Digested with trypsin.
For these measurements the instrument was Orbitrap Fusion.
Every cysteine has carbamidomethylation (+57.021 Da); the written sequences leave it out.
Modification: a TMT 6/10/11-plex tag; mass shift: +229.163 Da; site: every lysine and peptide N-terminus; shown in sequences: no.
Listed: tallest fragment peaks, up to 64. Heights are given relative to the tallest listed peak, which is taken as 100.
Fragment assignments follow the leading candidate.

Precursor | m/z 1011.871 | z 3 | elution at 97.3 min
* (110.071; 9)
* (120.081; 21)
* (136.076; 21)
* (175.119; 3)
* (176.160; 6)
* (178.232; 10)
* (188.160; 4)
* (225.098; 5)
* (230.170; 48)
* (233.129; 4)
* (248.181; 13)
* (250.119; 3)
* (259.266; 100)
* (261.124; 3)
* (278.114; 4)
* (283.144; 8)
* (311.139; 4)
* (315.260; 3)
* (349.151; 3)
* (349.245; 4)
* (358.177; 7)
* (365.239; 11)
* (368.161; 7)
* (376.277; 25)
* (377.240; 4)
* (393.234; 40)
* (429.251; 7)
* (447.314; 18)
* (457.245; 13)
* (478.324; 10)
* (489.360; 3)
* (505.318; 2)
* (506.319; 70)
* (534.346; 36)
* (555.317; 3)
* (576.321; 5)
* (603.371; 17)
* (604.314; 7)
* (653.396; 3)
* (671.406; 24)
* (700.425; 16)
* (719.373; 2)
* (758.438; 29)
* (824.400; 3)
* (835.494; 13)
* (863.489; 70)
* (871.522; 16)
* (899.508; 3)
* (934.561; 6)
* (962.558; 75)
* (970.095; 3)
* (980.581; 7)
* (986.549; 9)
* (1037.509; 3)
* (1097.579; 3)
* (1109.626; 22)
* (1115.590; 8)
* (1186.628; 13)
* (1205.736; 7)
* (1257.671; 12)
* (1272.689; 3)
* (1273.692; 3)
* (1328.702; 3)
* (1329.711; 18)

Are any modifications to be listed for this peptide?
Modifications to report: none.

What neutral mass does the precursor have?
The neutral mass is 3032.591 Da, from (m/z − 1.00728) × 3.

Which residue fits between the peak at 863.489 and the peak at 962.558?
That is a gap of 99.069, so it matches valine (V) (residue mass 99.068).

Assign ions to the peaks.
962.558 b6 | 863.489 b5 | 506.319 b2 | 230.170 tag ion | 393.234 b1 | 534.346 y3 | 758.438 y5 | 376.277 y1 | 671.406 y4 | 1109.626 b7 | 136.076 Y immonium | 120.081 F immonium | 1329.711 b9 | 447.314 y2 | 603.371 b3 | 700.425 b4 | 871.522 y6 | 1186.628 y9 | 835.494 a5 | 457.245 int. PPYV | 1257.671 y10 | 365.239 a1 | 478.324 a2 | 110.071 H immonium | 986.549 y7 | 283.144 int. FY-CO | 1115.590 y8 | 368.161 int. FYG | 358.177 int. PPY | 604.314 int. PPYVF | 934.561 a6 | 225.098 int. SH | 278.114 int. NY | 311.139 int. FY | 233.129 int. PY-CO | 261.124 int. PY | 1328.702 y11 | 1273.692 b8 iso1 | 250.119 int. NY-CO | 349.151 int. NYA | 653.396 y4-H2O | 1272.689 b8 | 1097.579 y8-H2O

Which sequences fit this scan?
YLPPYVFYGVNYAAAEDISHSAK
How sure: 0.90

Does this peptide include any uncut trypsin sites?
No missed cleavages.

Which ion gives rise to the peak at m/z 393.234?
The peak at m/z 393.234 is the ion b1, which here means the first residue (Y), charge 1+.